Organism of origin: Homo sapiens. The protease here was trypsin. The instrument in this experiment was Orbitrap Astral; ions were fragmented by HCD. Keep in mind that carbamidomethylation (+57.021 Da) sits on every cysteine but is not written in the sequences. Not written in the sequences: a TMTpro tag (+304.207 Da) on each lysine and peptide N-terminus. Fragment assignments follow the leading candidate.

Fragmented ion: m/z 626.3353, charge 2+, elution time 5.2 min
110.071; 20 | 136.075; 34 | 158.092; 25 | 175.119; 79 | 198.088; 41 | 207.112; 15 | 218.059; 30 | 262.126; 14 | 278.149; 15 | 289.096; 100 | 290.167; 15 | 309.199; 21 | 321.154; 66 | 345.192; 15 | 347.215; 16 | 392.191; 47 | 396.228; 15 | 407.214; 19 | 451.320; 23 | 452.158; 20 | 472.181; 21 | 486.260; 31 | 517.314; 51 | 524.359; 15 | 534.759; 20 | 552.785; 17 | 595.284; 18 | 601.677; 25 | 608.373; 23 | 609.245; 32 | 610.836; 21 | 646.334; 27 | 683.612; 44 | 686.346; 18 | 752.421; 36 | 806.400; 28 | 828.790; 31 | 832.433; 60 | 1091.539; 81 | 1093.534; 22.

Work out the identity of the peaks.
175.119 is y1, 517.314 is y5, 832.433 is y7, 806.400 is b4, 158.092 is y1-NH3

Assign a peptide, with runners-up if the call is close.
{"DWEAIASR": "confident, 98%"}

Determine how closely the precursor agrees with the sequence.
Theory gives m/z 626.3363; the error is then -1.6 ppm.